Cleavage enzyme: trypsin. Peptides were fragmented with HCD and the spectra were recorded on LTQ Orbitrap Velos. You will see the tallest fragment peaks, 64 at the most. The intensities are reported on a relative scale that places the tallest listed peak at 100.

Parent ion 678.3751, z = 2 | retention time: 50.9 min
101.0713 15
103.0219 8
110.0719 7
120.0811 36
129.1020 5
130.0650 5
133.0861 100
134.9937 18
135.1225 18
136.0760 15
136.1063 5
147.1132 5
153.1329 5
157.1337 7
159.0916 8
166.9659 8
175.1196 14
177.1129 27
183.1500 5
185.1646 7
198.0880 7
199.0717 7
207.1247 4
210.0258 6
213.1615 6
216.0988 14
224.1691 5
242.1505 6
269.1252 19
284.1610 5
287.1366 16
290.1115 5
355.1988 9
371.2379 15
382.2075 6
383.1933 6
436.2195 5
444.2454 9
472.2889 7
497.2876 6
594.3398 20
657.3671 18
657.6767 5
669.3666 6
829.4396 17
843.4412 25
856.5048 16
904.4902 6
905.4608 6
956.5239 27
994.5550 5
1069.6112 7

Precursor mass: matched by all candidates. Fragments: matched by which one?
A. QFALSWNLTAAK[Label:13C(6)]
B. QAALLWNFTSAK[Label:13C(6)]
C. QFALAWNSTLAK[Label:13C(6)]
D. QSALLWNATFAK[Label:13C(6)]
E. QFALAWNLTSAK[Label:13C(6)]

Choice D, QSALLWNATFAK[Label:13C(6)].

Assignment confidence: almost certain, 99%
Annotation: 101.0713 a1, 120.0811 immonium F, 135.1225 y1-18, 136.1063 y1-17, 153.1329 y1, 159.0916 immonium W, 198.0880 b2-18, 199.0717 b2-17, 216.0988 b2, 224.1691 y2, 269.1252 b3-18, 287.1366 b3, 371.2379 y3, 382.2075 b4-18, 383.1933 b4-17, 472.2889 y4, 657.3671 y6, 669.3666 precursor-18^2, 843.4412 y7, 956.5239 y8, 1069.6112 y9